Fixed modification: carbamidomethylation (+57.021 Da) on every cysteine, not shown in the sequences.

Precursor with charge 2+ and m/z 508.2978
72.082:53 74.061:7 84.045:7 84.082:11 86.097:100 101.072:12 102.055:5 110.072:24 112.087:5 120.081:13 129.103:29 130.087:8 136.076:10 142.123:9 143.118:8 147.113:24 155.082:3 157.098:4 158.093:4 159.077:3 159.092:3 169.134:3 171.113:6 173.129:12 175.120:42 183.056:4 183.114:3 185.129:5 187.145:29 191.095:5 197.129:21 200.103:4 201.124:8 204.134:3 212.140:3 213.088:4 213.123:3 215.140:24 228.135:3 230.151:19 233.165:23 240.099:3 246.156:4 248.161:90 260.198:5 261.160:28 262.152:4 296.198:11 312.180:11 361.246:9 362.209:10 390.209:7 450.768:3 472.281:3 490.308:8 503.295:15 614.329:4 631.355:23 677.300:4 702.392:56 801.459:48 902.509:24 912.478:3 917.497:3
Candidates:
* ITVAQLQSR, 99%
Formula: C43H78N14O14
Calculated mass: 1014.5822 Da
Share of listed intensity explained: 57%
Bonds covered: 8 of 8
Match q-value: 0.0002
Organism: Streptomyces rimosus
Order not shown by the fragments: none
Peak annotations:
72.082 53 imm(V)
74.061 7 imm(T)
84.045 7 imm(Q-17)
84.082 11 ?
86.097 100 imm(L/I)
101.072 12 imm(Q)
102.055 5 ?
110.072 24 ?
112.087 5 imm(R-17)
120.081 13 ?
129.103 29 ?
130.087 8 ?
136.076 10 ?
142.123 9 ?
143.118 8 int. VA-28
147.113 24 ?
155.082 3 ?
157.098 4 ?
158.093 4 y1-17
159.077 3 ?
159.092 3 ?
169.134 3 ?
171.113 6 int. VA
173.129 12 int. TV-28
175.120 42 y1
183.056 4 ?
183.114 3 int. TV-18
185.129 5 ?
187.145 29 a2
191.095 5 ?
197.129 21 b2-18
200.103 4 int. AQ
201.124 8 int. TV
204.134 3 ?
212.140 3 ?
213.088 4 ?
213.123 3 ?
215.140 24 b2
228.135 3 ?
230.151 19 ?
233.165 23 ?
240.099 3 ?
246.156 4 ?
248.161 90 ?
260.198 5 ?
261.160 28 ?
262.152 4 y2
296.198 11 b3-18
312.180 11 ?
361.246 9 ?
362.209 10 ?
390.209 7 y3
450.768 3 ?
472.281 3 ?
490.308 8 ?
503.295 15 y4
614.329 4 y5-17
631.355 23 y5
677.300 4 ?
702.392 56 y6
801.459 48 y7
902.509 24 y8
912.478 3 ?
917.497 3 ?

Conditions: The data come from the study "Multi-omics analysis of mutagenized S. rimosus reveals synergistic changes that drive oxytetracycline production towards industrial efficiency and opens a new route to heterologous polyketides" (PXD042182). The material is from Streptomyces rimosus subsp. rimosus. Recorded for this sample: material: cells. Proteins were subjected to digestion with trypsin. Spectrometer: Q Exactive HF. Processing: isotope clusters collapsed and converted to charge 1; other peaks left as measured.